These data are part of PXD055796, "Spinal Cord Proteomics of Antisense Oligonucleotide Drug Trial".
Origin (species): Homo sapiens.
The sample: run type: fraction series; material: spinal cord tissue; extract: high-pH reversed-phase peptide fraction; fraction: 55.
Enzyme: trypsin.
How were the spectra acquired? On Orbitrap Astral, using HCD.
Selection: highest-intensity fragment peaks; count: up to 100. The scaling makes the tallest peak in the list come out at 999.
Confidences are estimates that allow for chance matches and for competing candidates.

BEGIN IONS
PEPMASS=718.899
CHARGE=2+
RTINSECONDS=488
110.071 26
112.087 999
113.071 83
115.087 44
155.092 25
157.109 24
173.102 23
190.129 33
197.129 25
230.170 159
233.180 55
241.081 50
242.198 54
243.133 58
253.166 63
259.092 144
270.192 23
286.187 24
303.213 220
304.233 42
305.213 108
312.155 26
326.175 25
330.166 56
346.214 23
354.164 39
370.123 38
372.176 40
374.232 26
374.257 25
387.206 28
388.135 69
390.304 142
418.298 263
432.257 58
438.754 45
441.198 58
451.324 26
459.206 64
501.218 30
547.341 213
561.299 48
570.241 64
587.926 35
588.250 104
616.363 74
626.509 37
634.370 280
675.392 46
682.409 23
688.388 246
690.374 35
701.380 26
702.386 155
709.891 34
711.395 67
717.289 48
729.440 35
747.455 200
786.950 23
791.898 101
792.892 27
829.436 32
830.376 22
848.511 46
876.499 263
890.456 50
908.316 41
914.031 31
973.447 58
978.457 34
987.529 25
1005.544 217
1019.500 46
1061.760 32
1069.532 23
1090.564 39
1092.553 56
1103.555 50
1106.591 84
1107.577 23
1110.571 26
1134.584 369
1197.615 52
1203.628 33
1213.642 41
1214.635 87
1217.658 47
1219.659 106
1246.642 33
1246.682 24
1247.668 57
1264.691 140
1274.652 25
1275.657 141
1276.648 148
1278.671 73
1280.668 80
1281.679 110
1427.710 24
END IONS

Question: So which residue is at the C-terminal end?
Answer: Arginine, i.e. R.

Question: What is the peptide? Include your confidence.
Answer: [+304.2071]-LESTLDGLER (0.95)

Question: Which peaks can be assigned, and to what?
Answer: 112.087: R-NH3 immonium, 157.109: y1-H2O, 305.213: whole tag, 390.304: a1, 418.298: b1, 547.341: b2, 616.363: b3-H2O, 634.370: b3, 702.386: y6, 709.891: precursor-H2O++, 848.511: b5, 890.456: y8, 1019.500: y9

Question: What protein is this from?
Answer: Nesprin-1 (SYNE1, Q8NF91), residues 1317 to 1326.

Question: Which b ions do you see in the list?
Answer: b1, b2, b3 and b5.

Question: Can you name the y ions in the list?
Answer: y6, y8 and y9.

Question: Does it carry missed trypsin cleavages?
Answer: None.